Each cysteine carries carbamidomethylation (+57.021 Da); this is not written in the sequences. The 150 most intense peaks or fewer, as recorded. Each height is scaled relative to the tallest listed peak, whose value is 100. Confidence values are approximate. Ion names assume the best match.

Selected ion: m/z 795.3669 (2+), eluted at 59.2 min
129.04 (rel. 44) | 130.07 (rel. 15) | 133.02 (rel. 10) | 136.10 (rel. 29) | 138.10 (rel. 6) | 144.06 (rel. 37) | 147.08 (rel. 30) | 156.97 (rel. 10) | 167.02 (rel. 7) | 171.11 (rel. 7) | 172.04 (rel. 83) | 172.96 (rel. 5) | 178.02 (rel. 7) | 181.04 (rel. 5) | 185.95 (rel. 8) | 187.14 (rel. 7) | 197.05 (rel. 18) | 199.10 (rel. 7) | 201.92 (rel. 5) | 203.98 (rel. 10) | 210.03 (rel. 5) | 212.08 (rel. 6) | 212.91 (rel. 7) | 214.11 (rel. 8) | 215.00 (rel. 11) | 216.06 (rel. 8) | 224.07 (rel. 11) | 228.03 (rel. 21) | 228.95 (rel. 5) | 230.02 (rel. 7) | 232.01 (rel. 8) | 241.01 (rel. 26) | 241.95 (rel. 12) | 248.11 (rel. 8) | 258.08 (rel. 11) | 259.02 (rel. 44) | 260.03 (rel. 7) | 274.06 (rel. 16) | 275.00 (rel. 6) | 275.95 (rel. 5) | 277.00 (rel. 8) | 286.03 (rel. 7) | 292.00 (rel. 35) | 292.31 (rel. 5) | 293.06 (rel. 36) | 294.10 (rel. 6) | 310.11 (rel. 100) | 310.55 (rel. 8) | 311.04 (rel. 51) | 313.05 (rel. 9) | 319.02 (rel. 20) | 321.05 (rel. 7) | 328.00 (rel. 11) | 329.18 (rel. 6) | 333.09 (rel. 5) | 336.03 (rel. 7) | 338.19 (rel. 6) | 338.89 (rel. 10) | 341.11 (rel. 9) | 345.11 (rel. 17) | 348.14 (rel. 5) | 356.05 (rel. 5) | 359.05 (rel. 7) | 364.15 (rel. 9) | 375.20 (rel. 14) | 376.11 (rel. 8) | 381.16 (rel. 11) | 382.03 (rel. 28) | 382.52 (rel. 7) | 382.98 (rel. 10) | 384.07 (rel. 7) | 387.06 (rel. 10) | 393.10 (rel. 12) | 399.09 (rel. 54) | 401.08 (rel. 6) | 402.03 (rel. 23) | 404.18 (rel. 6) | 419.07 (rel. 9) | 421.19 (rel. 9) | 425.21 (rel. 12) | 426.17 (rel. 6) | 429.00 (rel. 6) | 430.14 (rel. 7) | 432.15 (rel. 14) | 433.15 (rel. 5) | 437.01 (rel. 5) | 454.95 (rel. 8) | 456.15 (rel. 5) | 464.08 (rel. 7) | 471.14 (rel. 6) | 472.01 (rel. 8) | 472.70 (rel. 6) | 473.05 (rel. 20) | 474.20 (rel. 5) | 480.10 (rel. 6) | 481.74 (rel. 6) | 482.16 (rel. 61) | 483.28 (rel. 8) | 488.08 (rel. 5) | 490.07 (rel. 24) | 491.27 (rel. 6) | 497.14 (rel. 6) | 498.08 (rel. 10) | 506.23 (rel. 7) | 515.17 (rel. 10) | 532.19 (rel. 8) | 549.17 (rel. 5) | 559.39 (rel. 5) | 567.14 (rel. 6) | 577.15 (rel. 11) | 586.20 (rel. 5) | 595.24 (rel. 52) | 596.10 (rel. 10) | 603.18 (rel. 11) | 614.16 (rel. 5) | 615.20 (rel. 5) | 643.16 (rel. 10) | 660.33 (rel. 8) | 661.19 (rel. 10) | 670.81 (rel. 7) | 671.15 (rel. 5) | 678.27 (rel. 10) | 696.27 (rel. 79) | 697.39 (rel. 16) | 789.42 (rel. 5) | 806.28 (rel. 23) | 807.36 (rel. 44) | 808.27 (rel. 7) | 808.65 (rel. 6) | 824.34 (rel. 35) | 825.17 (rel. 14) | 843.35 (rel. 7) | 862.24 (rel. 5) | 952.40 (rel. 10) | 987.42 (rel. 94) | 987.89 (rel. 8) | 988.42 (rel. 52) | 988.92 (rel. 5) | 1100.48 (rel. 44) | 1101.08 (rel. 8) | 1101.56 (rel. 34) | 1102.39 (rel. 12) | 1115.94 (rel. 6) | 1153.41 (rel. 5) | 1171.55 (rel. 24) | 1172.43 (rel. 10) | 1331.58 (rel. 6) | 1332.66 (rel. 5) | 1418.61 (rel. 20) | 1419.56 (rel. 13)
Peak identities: 129.04 [y1-H2O] | 136.10 [imm. Y] | 144.06 [a1] | 147.08 [y1] | 172.04 [b1] | 241.01 [b2-H2O] | 259.02 [b2] | 293.06 [y2-NH3] | 310.11 [y2] | 401.08 [b3-H2O] | 402.03 [b3-NH3] | 419.07 [b3] | 425.21 [y3] | 472.01 [b4-H2O] | 473.05 [b4-NH3] | 474.20 [b4-NH3 13C] | 482.16 [y4] | 483.28 [y4 13C] | 490.07 [b4] | 595.24 [y5] | 596.10 [y5 13C] | 603.18 [b5] | 678.27 [y6-H2O] | 696.27 [y6] | 697.39 [y6 13C] | 807.36 [y7-NH3] | 808.27 [y7-NH3 13C] | 824.34 [y7] | 825.17 [y7 13C] | 987.42 [y8] | 1100.48 [y9] | 1171.55 [y10] | 1172.43 [y10 13C] | 1331.58 [y11] | 1332.66 [y11 13C] | 1418.61 [y12] | 1419.56 [y12 13C]
Sequence: [Carbamyl]-QSCALYQTLGDYK (0.90)
Chemical formula: C68H104N18O24S
Explained intensity: 50%
Backbone bonds with an ion: 12 of 12
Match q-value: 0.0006
Neutral mass: 1588.719 Da
Residues the ladder does not order: none

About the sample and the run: Peptides were produced with trypsin as the protease. The experiment used HCD for fragmentation. Fragment masses are of low resolution, good to about 0.5 m/z.